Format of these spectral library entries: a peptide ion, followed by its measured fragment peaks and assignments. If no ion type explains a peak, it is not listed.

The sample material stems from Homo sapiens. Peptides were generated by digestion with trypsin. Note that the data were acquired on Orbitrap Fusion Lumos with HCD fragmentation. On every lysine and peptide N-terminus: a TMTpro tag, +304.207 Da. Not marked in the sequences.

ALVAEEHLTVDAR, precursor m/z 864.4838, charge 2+
(110.071, 111) immonium H
(158.092, 64) y1-NH3
(175.118, 168) y1
(229.130, 45) y2-NH3
(246.156, 999) y2
(251.151, 48) internal-HL
(267.111, 39) internal-EH
(305.216, 90) intact tag
(348.257, 95) a1
(361.183, 56) y3
(376.252, 360) b1
(460.247, 38) y4
(461.341, 49) a2
(467.193, 42) internal-AEEH
(489.336, 282) b2
(527.800, 153) b7²⁺
(561.300, 70) y5
(584.340, 80) b8²⁺
(588.405, 263) b3
(625.857, 66) b9-H2O²⁺
(634.863, 42) b9²⁺
(659.440, 75) b4
(674.385, 89) y6
(741.919, 42) b11²⁺
(788.485, 143) b5
(811.445, 295) y7
(917.529, 312) b6
(940.484, 156) y8
(1026.590, 41) a7
(1054.581, 127) b7
(1069.530, 68) y9
(1140.567, 252) y10
(1239.641, 152) y11
(1352.723, 204) y12
(1482.816, 87) b11
(1553.839, 107) b12
Estimated probability: 0.99